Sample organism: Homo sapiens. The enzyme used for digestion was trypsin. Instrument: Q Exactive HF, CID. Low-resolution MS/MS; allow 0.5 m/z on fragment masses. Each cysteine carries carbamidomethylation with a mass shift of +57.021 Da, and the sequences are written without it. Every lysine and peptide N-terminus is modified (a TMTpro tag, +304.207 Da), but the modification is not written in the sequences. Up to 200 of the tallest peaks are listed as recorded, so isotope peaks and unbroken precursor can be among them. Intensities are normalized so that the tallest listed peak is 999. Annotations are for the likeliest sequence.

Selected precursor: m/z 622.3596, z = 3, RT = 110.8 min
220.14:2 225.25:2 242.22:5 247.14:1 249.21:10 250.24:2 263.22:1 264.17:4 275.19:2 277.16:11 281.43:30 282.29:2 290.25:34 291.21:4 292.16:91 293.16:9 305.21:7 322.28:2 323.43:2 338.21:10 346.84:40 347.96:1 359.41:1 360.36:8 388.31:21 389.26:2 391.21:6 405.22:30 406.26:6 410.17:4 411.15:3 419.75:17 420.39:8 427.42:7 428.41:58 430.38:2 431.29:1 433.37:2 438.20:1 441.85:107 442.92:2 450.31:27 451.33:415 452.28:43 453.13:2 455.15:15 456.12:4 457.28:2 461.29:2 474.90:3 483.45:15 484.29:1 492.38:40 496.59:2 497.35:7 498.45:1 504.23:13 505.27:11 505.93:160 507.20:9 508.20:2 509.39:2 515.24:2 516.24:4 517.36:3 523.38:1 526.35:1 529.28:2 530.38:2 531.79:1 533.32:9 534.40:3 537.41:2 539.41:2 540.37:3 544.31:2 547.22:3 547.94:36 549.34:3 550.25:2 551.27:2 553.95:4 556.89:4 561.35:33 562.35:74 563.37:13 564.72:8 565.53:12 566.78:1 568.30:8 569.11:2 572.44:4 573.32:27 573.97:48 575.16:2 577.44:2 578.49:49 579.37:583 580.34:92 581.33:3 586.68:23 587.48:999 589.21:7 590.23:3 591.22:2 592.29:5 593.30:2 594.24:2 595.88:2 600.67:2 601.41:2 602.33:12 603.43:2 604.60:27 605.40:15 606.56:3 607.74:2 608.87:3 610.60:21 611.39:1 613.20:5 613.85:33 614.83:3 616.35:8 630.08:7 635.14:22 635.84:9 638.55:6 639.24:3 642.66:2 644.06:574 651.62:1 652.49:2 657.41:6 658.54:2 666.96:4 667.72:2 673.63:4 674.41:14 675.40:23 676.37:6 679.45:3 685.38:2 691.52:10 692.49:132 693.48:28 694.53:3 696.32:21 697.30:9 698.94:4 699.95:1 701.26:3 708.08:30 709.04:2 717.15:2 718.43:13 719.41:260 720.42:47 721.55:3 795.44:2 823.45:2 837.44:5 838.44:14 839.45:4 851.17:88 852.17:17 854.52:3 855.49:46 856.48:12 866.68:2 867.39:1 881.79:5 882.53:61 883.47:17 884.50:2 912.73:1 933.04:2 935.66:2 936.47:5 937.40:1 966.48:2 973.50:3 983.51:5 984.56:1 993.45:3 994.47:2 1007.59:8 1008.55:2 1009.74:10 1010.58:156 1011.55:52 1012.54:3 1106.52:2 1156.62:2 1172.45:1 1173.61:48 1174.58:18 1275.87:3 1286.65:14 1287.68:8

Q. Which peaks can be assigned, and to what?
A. 290.25 [y2(2+)], 346.84 [y3(2+)], 428.41 [y4(2+)], 441.85 [b5(2+)], 451.33 [y1], 452.28 [y1 iso1], 492.38 [y5(2+)], 505.93 [b6(2+)], 561.35 [y2-H2O], 562.35 [y2-NH3], 563.37 [y2-NH3 iso1], 573.97 [y6(2+)], 578.49 [b7-H2O(2+)], 579.37 [y2], 580.34 [y2 iso1], 587.48 [b7(2+)], 644.06 [b8(2+)], 675.40 [y3-NH3], 676.37 [y3-NH3 iso1], 692.49 [y3], 693.48 [y3 iso1], 708.08 [b9(2+)], 719.41 [b4], 720.42 [b4 iso1], 855.49 [y4], 856.48 [y4 iso1], 882.53 [b5], 883.47 [b5 iso1], 1010.58 [b6], 1011.55 [b6 iso1], 1173.61 [b7], 1174.58 [b7 iso1]

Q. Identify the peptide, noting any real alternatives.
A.
* DSLVYQYLQK | confident, 99%